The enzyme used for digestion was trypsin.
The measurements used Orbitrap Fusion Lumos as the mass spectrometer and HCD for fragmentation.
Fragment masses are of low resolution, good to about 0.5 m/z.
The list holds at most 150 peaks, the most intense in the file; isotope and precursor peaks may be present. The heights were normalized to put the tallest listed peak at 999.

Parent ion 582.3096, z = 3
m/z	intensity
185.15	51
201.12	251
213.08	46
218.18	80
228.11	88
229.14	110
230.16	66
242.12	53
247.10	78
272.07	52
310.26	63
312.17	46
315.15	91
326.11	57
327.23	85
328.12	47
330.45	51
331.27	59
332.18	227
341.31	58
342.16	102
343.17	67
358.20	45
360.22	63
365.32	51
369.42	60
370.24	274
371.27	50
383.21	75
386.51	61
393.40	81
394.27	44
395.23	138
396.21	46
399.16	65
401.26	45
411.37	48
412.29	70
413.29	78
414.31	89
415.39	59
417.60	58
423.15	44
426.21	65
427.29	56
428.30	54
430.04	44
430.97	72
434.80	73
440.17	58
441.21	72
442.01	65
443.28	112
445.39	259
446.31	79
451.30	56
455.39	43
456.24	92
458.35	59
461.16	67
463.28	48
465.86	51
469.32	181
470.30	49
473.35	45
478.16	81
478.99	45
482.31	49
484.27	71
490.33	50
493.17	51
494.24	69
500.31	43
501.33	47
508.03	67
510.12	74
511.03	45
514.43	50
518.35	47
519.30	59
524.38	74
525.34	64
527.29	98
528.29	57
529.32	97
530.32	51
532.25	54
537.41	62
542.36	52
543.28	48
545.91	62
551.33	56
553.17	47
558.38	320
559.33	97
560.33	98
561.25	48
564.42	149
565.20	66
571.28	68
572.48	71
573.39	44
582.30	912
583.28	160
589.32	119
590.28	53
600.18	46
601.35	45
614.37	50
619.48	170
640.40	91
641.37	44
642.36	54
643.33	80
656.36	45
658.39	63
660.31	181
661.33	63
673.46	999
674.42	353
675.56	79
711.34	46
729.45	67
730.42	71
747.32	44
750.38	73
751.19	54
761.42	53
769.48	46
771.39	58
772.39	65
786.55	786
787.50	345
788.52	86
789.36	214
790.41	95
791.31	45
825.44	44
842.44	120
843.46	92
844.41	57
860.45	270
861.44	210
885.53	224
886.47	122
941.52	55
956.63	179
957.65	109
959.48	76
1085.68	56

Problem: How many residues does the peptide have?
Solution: The peptide has 16 residues.

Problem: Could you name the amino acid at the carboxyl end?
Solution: The residue is lysine (K).

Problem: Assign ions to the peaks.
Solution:
218.18,y_2 +AK
445.39,y_4 +IN
558.38,y_5 +I
673.46,y_6 +D
786.55,y_7 +I
885.53,y_8 +V
956.63,y_9 +A
1085.68,y_10 +E
247.10,b_2 +MD
360.22,b_3 +L
461.16,b_4 +T
589.32,b_5 +Q
660.31,b_6 +A
789.36,b_7 +E
860.45,b_8 +A
959.48,b_9 +V
229.14,b_2-H2O
342.16,b_3-H2O
842.44,b_8-H2O
332.18,y_3 or a_3
443.28,y_8²⁺ or b_4-H2O
643.33,b_6-NH3 or y_12²⁺
446.31,y_4 13C
559.33,y_5 13C
590.28,b_5 13C
661.33,b_6 13C
674.42,y_6 13C
787.50,y_7 13C
790.41,b_7 13C
886.47,y_8 13C
957.65,y_9 13C

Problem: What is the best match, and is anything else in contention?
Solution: MDLTQAEAVIDIINAK, 0.99

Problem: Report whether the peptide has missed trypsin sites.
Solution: None.